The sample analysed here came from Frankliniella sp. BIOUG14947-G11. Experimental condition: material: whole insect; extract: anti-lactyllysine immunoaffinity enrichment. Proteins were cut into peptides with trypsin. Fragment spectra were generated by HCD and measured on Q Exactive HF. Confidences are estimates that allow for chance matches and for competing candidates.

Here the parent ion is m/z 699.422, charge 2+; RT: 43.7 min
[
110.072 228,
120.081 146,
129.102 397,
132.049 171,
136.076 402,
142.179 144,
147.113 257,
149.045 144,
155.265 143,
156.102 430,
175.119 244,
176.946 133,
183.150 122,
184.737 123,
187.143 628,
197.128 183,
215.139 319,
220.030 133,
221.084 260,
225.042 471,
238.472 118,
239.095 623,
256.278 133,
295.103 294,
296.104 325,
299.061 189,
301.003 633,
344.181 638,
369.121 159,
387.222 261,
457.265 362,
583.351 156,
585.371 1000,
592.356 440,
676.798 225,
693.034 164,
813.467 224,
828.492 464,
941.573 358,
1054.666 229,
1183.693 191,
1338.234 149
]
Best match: TIELLKDPIK(+72.02)R, highly likely, 90%
Monoisotopic mass: 1396.8290 Da
Bond coverage: 6 of 10
Neutral mass: 1396.829 Da
Peak identities:
[
110.072 228 (?),
120.081 146 (?),
129.102 397 (?),
132.049 171 (?),
136.076 402 (?),
142.179 144 (?),
147.113 257 (?),
149.045 144 (?),
155.265 143 (?),
156.102 430 (?),
175.119 244 (y1),
176.946 133 (?),
183.150 122 (?),
184.737 123 (?),
187.143 628 (a2),
197.128 183 (b2-H2O),
215.139 319 (b2),
220.030 133 (?),
221.084 260 (?),
225.042 471 (?),
238.472 118 (?),
239.095 623 (?),
256.278 133 (?),
295.103 294 (?),
296.104 325 (?),
299.061 189 (?),
301.003 633 (?),
344.181 638 (b3),
369.121 159 (?),
387.222 261 (?),
457.265 362 (b4),
583.351 156 (y9-H2O++),
585.371 1000 (y4),
592.356 440 (y9++),
676.798 225 (?),
693.034 164 (?),
813.467 224 (b7),
828.492 464 (y6),
941.573 358 (y7),
1054.666 229 (y8),
1183.693 191 (y9),
1338.234 149 (?)
]